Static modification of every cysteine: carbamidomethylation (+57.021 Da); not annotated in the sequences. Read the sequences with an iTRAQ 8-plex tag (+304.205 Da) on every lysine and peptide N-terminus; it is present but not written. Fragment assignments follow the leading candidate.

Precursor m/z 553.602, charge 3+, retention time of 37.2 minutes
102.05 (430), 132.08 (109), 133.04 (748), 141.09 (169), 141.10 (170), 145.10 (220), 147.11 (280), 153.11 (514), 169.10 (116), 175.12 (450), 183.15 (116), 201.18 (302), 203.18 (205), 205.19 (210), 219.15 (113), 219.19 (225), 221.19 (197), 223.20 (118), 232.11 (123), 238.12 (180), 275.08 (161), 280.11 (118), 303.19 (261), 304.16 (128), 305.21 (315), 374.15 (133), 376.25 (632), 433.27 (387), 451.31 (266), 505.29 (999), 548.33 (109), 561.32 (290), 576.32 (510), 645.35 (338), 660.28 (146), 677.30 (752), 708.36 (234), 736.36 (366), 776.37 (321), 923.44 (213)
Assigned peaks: 175.12 -> y1 +R; 304.16 -> y2 +E; 677.30 -> y5 +NCV; 776.37 -> y6 +V; 923.44 -> y7 +F; 376.25 -> b1 +A; 505.29 -> b2 +E; 576.32 -> b3 +A; 736.36 -> b4 +C; 660.28 -> y5-NH3; 548.33 -> a3; 708.36 -> a4; 374.15 -> internal VNC; 102.05 -> imm E; 133.04 -> imm C(cam)
ID: AEACFVNCVER (confidence 99%)
Modified residues: only the fixed ones
Elemental formula: C62[13C]7H111N20[15N]O22S2
Calculated monoisotopic mass: 1657.7859 Da
Bonds covered: 8 of 10
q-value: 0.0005
Measured neutral mass: 1657.784 Da

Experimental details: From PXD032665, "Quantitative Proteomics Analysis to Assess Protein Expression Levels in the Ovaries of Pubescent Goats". The sample analysed here came from Capra hircus. Experimental condition: strain: Anhui white goat; material: ovary; itraq mix: prepubertal and pubertal ovaries. The digest was prepared with trypsin. Instrument | Q Exactive HF.